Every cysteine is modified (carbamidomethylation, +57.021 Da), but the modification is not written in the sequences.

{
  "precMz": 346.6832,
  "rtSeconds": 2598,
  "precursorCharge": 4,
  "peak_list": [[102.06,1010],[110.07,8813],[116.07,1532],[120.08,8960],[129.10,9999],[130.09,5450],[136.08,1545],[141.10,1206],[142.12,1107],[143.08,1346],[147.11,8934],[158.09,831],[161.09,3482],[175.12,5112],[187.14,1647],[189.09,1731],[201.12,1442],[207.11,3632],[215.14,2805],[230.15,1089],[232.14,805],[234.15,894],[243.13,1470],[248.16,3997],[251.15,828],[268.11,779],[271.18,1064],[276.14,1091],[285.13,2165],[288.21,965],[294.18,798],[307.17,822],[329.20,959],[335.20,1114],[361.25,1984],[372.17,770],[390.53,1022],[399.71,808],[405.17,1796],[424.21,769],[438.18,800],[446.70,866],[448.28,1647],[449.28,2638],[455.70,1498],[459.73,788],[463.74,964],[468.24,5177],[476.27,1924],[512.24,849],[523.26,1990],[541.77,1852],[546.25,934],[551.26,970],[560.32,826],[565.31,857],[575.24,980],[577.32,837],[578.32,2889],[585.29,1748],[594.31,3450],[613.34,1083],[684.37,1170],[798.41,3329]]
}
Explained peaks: y1 +K 147.11, y2 +T 248.16, y3 +L 361.25, y4 +D 476.27, y5 +H 613.34, y5^2+ 307.17, y6 +A 684.37, y7 +N 798.41, y7^2+ 399.71, y8^2+ +H 468.24, y9^2+ +F 541.77, y10^2+ +S 585.29, y10^3+ 390.53, y11^3+ +T 424.21, b2 +LT 215.14, b9^2+ 512.24, y1-H2O 129.10, y1-NH3 130.09, y2-H2O 230.15, y2-NH3^2+ 116.07, y8-NH3^2+ 459.73, a2 187.14, int TS-CO 161.09, int TS 189.09, int FH 285.13, int NAHD 438.18, H immonium 110.07, F immonium 120.08
Peptide: LTSFHNAHDLTK 99%
Elemental formula: C61H94N18O19; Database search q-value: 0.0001; Observed mass: 1382.704 Da; Residues the ladder does not order: none

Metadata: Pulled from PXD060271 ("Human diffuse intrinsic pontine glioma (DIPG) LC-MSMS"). Species: Homo sapiens. The enzyme used for digestion was trypsin. Mass spectrometer Q Exactive HF, fragmentation HCD.